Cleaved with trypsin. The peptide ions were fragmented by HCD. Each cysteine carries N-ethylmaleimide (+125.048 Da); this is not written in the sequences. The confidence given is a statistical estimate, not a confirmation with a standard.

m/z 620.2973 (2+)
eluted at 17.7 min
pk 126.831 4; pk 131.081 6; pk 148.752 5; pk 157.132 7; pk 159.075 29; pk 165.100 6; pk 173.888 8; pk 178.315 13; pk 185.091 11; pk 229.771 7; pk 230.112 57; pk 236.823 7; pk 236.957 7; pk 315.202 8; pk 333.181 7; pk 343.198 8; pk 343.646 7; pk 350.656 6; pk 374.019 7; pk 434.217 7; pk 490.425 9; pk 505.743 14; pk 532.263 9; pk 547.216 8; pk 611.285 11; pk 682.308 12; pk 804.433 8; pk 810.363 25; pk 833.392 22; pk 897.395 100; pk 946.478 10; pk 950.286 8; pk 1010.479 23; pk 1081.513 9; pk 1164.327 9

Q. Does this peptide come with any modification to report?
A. Yes. What should be reported: oxidation on M7.

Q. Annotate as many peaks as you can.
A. 897.395 -> y8, 230.112 -> b3, 159.075 -> b2, 810.363 -> y7, 1010.479 -> y9, 833.392 -> y8-CH4SO, 505.743 -> y9++, 682.308 -> y6, 611.285 -> precursor-H2O++, 946.478 -> y9-CH4SO, 1081.513 -> y10, 532.263 -> y10-H2O++, 343.198 -> b4, 315.202 -> a4, 434.217 -> y4, 333.181 -> y3, 131.081 -> a2

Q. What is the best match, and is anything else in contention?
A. TGALSQM(ox)TTGEK (prob. 99%)

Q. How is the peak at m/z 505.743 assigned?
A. The signal at m/z 505.743 is annotated y9++: the last 9 residues (LSQMTTGEK), charge 2+.

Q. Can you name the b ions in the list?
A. b2, b3 and b4.

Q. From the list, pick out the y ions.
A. y3, y4, y6, y7, y8, y9 and y10.